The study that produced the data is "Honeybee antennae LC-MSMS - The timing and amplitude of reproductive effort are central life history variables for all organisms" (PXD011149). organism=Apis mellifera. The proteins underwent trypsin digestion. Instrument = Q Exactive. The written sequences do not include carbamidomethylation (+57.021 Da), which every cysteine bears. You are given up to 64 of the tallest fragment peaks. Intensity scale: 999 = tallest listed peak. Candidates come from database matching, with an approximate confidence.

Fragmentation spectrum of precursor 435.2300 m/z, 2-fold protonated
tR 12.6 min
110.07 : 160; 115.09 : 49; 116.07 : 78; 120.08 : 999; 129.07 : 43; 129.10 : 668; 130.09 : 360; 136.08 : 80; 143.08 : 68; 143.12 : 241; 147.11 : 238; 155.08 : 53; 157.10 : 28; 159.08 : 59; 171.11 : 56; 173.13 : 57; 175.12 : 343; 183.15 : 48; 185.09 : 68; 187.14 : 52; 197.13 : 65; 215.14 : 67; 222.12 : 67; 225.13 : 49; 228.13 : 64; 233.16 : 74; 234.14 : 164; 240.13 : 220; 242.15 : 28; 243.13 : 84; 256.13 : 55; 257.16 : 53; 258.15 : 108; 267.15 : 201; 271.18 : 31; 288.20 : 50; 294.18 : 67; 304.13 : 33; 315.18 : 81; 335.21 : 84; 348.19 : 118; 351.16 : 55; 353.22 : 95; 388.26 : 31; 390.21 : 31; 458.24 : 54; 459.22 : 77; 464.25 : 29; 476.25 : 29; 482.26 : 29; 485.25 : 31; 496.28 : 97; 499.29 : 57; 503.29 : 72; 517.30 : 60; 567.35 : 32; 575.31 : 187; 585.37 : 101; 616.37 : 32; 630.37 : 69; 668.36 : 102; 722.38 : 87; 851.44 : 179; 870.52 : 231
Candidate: FFVQNSK [firm]
Chemical formula: C41H60N10O11; Cleavages seen: 6 of 6; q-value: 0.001; Source protein: Succinate-semialdehyde dehydrogenase, mitochondrial (412305, A0A7M7R8U8); Location: 311-317; Species: Apis mellifera; Observed mass: 868.445 Da
Annotation:
m/z 120.08: imm. F
m/z 129.10: y1-H2O
m/z 130.09: y1-NH3
m/z 147.11: y1
m/z 234.14: y2
m/z 267.15: a2
m/z 348.19: y3
m/z 458.24: y4-H2O
m/z 459.22: y4-NH3
m/z 476.25: y4
m/z 575.31: y5
m/z 722.38: y6